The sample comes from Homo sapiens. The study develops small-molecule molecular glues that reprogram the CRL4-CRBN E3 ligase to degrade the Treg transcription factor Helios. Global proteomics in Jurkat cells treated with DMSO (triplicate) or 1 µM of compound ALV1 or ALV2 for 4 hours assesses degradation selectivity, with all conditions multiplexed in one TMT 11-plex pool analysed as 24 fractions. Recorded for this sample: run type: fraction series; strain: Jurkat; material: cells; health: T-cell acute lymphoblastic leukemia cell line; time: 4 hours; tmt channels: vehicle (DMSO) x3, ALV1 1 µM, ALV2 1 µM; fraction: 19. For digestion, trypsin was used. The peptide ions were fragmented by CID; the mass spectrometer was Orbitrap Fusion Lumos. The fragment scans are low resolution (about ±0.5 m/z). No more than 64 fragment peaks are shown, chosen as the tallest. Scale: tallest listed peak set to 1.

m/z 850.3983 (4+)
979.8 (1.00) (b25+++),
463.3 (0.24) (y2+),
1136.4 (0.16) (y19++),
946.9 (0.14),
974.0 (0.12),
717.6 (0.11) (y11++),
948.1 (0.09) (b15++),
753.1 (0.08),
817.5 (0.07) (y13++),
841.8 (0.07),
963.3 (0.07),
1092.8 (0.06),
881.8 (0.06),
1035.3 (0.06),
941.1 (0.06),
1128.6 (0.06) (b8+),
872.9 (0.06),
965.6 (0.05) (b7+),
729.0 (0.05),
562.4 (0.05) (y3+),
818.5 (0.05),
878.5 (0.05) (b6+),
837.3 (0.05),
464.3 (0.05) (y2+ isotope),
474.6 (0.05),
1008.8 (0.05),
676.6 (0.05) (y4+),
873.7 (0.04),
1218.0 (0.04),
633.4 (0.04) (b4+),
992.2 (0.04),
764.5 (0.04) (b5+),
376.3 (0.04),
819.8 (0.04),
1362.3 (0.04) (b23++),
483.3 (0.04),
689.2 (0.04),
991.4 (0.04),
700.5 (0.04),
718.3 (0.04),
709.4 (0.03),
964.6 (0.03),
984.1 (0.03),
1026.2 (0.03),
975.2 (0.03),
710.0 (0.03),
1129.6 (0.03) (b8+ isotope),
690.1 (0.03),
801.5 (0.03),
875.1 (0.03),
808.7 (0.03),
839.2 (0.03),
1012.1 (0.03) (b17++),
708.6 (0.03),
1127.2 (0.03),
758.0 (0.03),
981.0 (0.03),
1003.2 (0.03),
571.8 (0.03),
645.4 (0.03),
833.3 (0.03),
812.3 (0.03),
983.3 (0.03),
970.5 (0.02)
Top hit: [TMT6plex]-SSTQMNSYSDSGYQEAGSFHNSQNVSK[TMT6plex]
Probability: 0.99
Precursor mass error: +3.5 ppm; From protein: Plakophilin-4 (PKP4, Q99569); Position in protein: 145-171; Taxon: Homo sapiens; Neutral mass: 3397.564 Da